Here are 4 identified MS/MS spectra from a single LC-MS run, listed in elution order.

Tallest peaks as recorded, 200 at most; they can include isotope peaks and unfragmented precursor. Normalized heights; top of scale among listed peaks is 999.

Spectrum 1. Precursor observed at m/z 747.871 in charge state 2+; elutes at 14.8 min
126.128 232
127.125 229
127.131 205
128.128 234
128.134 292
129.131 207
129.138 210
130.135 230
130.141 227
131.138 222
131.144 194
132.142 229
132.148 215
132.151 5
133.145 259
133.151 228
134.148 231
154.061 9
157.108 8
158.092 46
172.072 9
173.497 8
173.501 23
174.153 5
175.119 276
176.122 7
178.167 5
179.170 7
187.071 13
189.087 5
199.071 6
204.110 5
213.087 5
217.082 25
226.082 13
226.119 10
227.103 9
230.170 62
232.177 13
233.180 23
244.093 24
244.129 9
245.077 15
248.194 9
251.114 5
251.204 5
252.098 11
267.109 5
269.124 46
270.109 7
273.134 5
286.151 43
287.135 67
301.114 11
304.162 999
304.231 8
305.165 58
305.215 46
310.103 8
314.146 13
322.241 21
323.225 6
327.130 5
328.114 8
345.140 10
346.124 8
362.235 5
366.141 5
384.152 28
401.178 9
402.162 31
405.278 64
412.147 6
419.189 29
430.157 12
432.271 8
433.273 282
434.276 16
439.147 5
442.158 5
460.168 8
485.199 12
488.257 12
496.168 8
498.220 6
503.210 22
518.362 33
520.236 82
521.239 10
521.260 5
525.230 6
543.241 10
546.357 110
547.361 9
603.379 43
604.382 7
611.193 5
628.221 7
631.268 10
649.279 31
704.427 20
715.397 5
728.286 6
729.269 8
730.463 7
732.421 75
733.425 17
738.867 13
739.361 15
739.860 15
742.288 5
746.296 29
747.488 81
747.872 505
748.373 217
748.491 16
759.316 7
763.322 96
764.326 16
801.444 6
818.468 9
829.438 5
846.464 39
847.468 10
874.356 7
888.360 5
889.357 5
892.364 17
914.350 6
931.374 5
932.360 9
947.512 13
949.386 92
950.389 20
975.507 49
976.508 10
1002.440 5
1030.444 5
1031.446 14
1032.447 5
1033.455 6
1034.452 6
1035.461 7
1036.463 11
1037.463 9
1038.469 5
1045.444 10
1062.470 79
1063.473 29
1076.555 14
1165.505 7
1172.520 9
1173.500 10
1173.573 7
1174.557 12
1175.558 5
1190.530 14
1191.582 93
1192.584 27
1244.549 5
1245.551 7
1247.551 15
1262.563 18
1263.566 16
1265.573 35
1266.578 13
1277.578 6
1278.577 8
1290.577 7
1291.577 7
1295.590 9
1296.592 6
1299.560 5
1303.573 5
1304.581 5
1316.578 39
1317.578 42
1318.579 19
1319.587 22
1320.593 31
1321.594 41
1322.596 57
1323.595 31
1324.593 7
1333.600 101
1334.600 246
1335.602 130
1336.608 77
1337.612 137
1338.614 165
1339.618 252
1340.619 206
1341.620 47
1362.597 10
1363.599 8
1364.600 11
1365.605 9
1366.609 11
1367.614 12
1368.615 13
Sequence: [TMTpro]-QIGENETDER
How sure: high
Explained intensity: 74%; Protein: Talin 2 (Tln2, D3ZA84); Location: 659-668; Precursor neutral mass: 1493.727 Da; Order taken from the database: none
Assigned peaks: reporter ion (126.128), reporter ion (127.125), reporter ion (127.131), reporter ion (128.128), reporter ion (128.134), reporter ion (129.131), reporter ion (129.138), reporter ion (130.135), reporter ion (130.141), reporter ion (131.138), reporter ion (131.144), reporter ion (132.142), reporter ion (132.148), reporter ion (132.151), reporter ion (133.145), reporter ion (133.151), reporter ion (134.148), y1-H2O (157.108), y1-NH3 (158.092), y1 (175.119), y1 13C (176.122), int GE (187.071), int TD-CO (189.087), int TD-H2O (199.071), int TD (217.082), int EN-H2O (226.082), int EN (244.093), int DE (245.077), y2-H2O (286.151), y2-NH3 (287.135), int GEN (301.114), y2 (304.162), y2 13C (305.165), whole tag (305.215), int NET-H2O (327.130), int ETD-H2O (328.114), int NET (345.140), int ETD (346.124), y3-H2O (401.178), y3-NH3 (402.162), a1 (405.278), y3 (419.189), int GENE (430.157), b1 (433.273), b1 13C (434.276), int NETD (460.168), y4-NH3 (503.210), a2 (518.362), y4 (520.236), y4 13C (521.239), b2 (546.357), b2 13C (547.361), b3 (603.379), b3 13C (604.382), y5-H2O (631.268), y5 (649.279), a4 (704.427), b4-NH3 (715.397), b4 (732.421), b4 13C (733.425), p-H2O^2 (738.867), p-NH3^2 (739.361), p-NH3^2 13C (739.860), p^2 (747.872), p^2 13C (748.373), y6 (763.322), y6 13C (764.326), a5 (818.468), b5-NH3 (829.438), b5 (846.464), b5 13C (847.468), y7-H2O (874.356), y7 (892.364), y8-H2O (931.374), y8-NH3 (932.360), a6 (947.512), y8 (949.386), y8 13C (950.389), b6 (975.507), b6 13C (976.508), y9-NH3 (1045.444), y9 (1062.470), y9 13C (1063.473), b7 (1076.555), b8-H2O (1173.573), b8-NH3 (1174.557), b8-NH3 13C (1175.558), b8 (1191.582), b8 13C (1192.584)

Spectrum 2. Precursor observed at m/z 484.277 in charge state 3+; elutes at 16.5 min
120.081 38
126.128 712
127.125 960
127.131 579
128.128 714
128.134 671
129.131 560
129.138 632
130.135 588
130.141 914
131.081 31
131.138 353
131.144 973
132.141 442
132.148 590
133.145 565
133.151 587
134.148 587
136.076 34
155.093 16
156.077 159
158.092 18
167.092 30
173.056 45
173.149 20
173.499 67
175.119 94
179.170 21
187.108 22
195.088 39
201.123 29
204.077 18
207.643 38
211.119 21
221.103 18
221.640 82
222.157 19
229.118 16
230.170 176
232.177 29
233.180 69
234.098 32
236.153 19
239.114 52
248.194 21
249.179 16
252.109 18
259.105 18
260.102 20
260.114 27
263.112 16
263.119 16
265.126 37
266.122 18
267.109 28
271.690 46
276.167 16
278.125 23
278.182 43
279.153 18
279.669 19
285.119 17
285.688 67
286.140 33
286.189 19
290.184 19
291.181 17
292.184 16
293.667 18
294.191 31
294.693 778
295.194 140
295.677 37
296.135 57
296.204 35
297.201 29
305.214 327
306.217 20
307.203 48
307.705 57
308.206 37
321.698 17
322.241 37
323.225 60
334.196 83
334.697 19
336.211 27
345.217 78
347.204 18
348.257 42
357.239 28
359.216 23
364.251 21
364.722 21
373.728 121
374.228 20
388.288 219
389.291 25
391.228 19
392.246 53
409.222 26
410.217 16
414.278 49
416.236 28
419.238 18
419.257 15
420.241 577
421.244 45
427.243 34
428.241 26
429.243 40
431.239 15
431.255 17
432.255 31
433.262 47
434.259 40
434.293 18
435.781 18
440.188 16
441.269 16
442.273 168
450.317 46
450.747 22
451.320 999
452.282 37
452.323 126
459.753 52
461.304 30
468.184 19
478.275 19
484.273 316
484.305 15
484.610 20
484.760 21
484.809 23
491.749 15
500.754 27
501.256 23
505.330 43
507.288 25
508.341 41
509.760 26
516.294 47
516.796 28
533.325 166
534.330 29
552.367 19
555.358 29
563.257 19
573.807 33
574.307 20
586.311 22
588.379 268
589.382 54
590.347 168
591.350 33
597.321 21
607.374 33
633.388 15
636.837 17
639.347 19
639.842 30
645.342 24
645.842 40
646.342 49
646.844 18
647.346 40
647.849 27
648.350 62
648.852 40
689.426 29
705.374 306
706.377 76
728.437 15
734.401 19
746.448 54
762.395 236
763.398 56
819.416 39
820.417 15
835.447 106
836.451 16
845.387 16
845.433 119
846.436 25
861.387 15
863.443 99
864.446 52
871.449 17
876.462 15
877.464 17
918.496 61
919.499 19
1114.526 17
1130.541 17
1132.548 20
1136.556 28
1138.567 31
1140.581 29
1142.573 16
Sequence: [TMTpro]-DIGDGTHK[TMTpro]
How sure: high
Explained intensity: 80%; Protein: Semaphorin-4G (Sema4g, A6JHH1); Location: 83-90; Precursor neutral mass: 1449.809 Da; Order taken from the database: none
Assigned peaks: reporter ion (126.128), reporter ion (127.125), reporter ion (127.131), reporter ion (128.128), reporter ion (128.134), reporter ion (129.131), reporter ion (129.138), reporter ion (130.135), reporter ion (130.141), reporter ion (131.138), reporter ion (131.144), reporter ion (132.141), reporter ion (132.148), reporter ion (133.145), reporter ion (133.151), reporter ion (134.148), int GD (173.056), int TH-CO (211.119), int TH-H2O (221.103), int TH (239.114), int GTH-H2O (278.125), int IGD (286.140), y2^2 (294.693), y2^2 13C (295.194), int GTH (296.135), whole tag (305.214), whole tag 13C (306.217), y3-H2O^2 (336.211), y3^2 (345.217), y4-H2O^2 (364.722), y4^2 (373.728), y4^2 13C (374.228), a1 (392.246), b1 (420.241), b1 13C (421.244), y5^2 (431.239), y1-NH3 (434.293), y6-H2O^2 (450.747), y1 (451.320), y1 13C (452.323), y6^2 (459.753), p-H2O^3 (478.275), p^3 (484.273), p^3 13C (484.610), b7-H2O^2 (491.749), b7^2 (500.754), b7^2 13C (501.256), a2 (505.330), y7-H2O^2 (507.288), y7^2 (516.294), y7^2 13C (516.796), b2 (533.325), b2 13C (534.330), y2 (588.379), y2 13C (589.382), b3 (590.347), b3 13C (591.350), y3 (689.426), b4 (705.374), b4 13C (706.377), y4-H2O (728.437), a5 (734.401), y4 (746.448), b5 (762.395), b5 13C (763.398), a6 (835.447), a6 13C (836.451), b6-H2O (845.433), b6-H2O 13C (846.436), b6 (863.443), b6 13C (864.446), y6 (918.496), y6 13C (919.499)

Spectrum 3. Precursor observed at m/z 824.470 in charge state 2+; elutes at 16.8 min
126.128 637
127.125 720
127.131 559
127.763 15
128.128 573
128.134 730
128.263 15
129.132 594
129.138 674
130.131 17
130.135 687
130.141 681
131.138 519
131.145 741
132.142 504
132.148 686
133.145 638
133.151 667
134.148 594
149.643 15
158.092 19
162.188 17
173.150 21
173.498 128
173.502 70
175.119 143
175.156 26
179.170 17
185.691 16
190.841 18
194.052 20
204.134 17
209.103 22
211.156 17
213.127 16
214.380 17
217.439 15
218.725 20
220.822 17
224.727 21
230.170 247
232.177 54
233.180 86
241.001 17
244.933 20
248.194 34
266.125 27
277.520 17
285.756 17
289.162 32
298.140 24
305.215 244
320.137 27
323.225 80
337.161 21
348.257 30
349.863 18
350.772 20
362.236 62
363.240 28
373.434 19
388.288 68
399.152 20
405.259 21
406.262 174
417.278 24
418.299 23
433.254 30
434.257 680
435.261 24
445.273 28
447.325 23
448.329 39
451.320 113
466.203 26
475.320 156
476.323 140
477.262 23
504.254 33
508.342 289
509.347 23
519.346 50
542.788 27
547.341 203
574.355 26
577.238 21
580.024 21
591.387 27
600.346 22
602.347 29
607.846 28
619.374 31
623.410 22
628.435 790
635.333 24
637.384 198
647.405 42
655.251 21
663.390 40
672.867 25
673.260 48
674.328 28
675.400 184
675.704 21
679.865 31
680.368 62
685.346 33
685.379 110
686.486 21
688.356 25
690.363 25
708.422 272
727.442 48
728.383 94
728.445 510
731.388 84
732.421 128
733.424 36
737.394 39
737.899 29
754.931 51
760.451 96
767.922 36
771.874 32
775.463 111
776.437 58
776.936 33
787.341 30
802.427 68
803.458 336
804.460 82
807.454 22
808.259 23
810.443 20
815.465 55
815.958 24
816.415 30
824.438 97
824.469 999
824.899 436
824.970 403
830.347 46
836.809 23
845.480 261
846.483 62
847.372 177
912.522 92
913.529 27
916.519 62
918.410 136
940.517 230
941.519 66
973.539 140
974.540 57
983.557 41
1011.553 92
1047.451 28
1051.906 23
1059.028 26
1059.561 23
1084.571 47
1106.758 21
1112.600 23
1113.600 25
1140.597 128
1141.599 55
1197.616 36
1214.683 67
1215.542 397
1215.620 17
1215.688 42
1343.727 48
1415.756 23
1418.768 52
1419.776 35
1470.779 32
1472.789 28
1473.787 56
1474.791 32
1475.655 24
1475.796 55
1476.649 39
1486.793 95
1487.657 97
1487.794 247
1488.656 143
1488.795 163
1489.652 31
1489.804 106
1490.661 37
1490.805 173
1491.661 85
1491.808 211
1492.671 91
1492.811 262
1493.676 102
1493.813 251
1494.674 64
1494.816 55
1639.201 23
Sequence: [TMTpro]-ELQGAHAEGK[TMTpro]
How sure: high
Explained intensity: 65%; Precursor neutral mass: 1646.925 Da; Order taken from the database: none
Assigned peaks: reporter ion (126.128), reporter ion (127.125), reporter ion (127.131), reporter ion (128.128), reporter ion (128.134), reporter ion (129.132), reporter ion (129.138), reporter ion (130.131), reporter ion (130.135), reporter ion (130.141), reporter ion (131.138), reporter ion (131.145), reporter ion (132.142), reporter ion (132.148), reporter ion (133.145), reporter ion (133.151), reporter ion (134.148), int GAH (266.125), whole tag (305.215), int GAHA (337.161), a1 (406.262), b1 (434.257), b1 13C (435.261), y1 (451.320), y2 (508.342), y2 13C (509.347), a2 (519.346), y8-NH3^2 (542.788), b2 (547.341), y9^2 (607.846), y3-H2O (619.374), y3 (637.384), a3 (647.405), b3 (675.400), y4 (708.422), b4 (732.421), b4 13C (733.424), a5 (775.463), b5 (803.458), b5 13C (804.460), p-H2O^2 (815.465), p^2 (824.469), p^2 13C (824.970), y5 (845.480), y5 13C (846.483), a6 (912.522), a6 13C (913.529), y6 (916.519), b6 (940.517), b6 13C (941.519), y7 (973.539), y7 13C (974.540), a7 (983.557), b7 (1011.553), y8-NH3 (1084.571), a8 (1112.600), a8 13C (1113.600), b8 (1140.597), b8 13C (1141.599), b9 (1197.616), y9 (1214.683), y9 13C (1215.688)

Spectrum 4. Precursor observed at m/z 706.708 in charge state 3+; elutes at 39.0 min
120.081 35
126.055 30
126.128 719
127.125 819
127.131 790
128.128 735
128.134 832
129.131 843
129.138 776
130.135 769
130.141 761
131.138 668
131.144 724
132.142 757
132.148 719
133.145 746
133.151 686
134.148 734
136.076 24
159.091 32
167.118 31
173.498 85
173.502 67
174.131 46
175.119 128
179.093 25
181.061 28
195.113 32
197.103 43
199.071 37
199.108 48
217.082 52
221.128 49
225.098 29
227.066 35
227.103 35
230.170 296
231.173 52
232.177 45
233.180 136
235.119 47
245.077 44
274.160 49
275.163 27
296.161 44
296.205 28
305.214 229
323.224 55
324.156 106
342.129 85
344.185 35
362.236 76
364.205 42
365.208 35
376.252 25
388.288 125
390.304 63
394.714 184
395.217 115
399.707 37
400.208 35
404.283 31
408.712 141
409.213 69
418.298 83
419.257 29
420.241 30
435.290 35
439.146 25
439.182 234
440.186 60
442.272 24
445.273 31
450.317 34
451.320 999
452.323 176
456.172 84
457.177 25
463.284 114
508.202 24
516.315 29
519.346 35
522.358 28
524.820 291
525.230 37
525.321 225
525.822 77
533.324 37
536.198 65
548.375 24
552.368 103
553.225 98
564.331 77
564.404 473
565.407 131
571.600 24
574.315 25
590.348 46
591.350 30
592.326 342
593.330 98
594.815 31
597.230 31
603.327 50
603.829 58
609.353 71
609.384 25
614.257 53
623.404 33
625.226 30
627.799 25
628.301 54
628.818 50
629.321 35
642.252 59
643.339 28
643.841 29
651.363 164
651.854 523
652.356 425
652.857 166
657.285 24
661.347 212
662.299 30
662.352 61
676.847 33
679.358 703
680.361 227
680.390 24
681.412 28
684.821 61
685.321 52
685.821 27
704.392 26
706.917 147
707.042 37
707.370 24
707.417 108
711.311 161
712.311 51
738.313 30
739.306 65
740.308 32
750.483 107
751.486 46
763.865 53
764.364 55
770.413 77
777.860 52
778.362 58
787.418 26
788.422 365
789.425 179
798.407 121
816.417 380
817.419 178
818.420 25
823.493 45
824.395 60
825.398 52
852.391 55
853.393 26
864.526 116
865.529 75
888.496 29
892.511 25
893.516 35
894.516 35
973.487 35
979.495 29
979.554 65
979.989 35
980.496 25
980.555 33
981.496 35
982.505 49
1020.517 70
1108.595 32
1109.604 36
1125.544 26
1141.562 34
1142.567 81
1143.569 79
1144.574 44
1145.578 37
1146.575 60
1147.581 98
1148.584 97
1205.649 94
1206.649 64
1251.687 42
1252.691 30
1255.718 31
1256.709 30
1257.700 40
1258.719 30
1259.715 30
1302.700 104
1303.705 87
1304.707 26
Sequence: [TMTpro]-GTESHPPEDNWLK[TMTpro]
How sure: high
Explained intensity: 78%; Protein: TGF-beta activated kinase 1/MAP3K7 binding protein 1 (Tab1, A0A0U1RRU5); Location: 94-106; Precursor neutral mass: 2117.102 Da; Order taken from the database: none
Assigned peaks: reporter ion (126.128), reporter ion (127.125), reporter ion (127.131), reporter ion (128.128), reporter ion (128.134), reporter ion (129.131), reporter ion (129.138), reporter ion (130.135), reporter ion (130.141), reporter ion (131.138), reporter ion (131.144), reporter ion (132.142), reporter ion (132.148), reporter ion (133.145), reporter ion (133.151), reporter ion (134.148), Imm-W (159.091), int PP-CO (167.118), int PP (195.113), int SH-CO (197.103), int ES-H2O (199.071), int PE-CO (199.108), int ES (217.082), int SH (225.098), int ED-H2O (227.066), int PE (227.103), int HP (235.119), int ED (245.077), whole tag (305.214), int PPE (324.156), int PED (342.129), b1 (362.236), b5-H2O^2 (399.707), b5-H2O^2 13C (400.208), b5^2 (408.712), b5^2 13C (409.213), a2 (435.290), int PPED (439.182), int PPED 13C (440.186), b2-H2O (445.273), y1 (451.320), y1 13C (452.323), int PEDN (456.172), int PEDN 13C (457.177), b2 (463.284), int PPEDN (553.225), a3 (564.331), y2 (564.404), y2 13C (565.407), b3-H2O (574.315), b3 (592.326), b3 13C (593.330), y7-NH3^2 (594.815), y7^2 (603.327), y7^2 13C (603.829), b9^2 (627.799), int PEDNW (642.252), y8-NH3^2 (643.339), y8-NH3^2 13C (643.841), a4 (651.363), y8^2 (651.854), y8^2 13C (652.356), y8^2 13C2 (652.857), b4-H2O (661.347), b4-H2O 13C (662.352), b4 (679.358), b4 13C (680.361), b10^2 (684.821), b10^2 13C (685.321), b10^2 13C2 (685.821), int PPEDNW (739.306), int PPEDNW 13C (740.308), y3 (750.483), y3 13C (751.486), b11^2 (777.860), b11^2 13C (778.362), a5 (788.422), a5 13C (789.425), b5-H2O (798.407), b5 (816.417), b5 13C (817.419), b5 13C2 (818.420), y4 (864.526), y4 13C (865.529), y5 (979.554), y5 13C (980.555), y6 (1108.595), y6 13C (1109.604), y7 (1205.649), y7 13C (1206.649), y8 (1302.700), y8 13C (1303.705), y8 13C2 (1304.707)

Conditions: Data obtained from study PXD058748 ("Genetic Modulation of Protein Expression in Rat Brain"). Sample organism: Rattus norvegicus. Conditions of this sample: material: whole brain. The protease here was trypsin. Recorded with HCD fragmentation (instrument: Orbitrap Fusion).